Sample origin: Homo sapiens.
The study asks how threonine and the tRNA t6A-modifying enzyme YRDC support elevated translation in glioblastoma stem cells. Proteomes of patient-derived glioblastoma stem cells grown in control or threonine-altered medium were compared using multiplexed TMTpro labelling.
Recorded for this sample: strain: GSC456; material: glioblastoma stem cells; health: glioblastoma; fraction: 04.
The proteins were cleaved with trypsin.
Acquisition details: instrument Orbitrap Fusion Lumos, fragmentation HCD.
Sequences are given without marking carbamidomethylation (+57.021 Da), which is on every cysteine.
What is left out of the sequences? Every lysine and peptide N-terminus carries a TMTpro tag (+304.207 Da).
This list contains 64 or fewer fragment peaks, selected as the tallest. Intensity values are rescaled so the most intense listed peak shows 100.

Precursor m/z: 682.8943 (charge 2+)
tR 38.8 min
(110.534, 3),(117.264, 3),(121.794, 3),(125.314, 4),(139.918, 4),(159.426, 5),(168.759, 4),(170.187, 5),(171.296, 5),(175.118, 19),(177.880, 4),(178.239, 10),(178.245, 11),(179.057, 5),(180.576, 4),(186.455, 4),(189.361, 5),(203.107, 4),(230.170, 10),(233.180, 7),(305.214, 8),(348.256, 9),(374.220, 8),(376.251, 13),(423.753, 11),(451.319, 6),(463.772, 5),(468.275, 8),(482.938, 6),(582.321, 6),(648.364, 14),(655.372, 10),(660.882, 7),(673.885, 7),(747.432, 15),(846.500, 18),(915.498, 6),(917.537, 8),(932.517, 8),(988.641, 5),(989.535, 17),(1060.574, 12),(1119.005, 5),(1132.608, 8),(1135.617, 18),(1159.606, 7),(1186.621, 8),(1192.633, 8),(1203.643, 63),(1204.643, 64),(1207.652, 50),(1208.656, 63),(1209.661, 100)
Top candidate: AGSQVVATTAR
Match confidence: high
PTMs: only the fixed ones
Calculated monoisotopic mass: 1363.7744 Da
Share of listed intensity explained: 19%
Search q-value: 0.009
Source protein: FUN14 domain-containing protein 2 (FUNDC2, Q9BWH2)
Protein's organism: Homo sapiens
Precursor neutral mass: 1363.774 Da
Order not shown by the fragments: S3-Q4, T8-A10
Ion assignments: y1 (175.118), intact tag (305.214), a1 (348.256), b1 (376.251), b4 (648.364), prec-H2O^2 (673.885), b5 (747.432), b6 (846.500), b7 (917.537), y9 (932.517), y10 (989.535)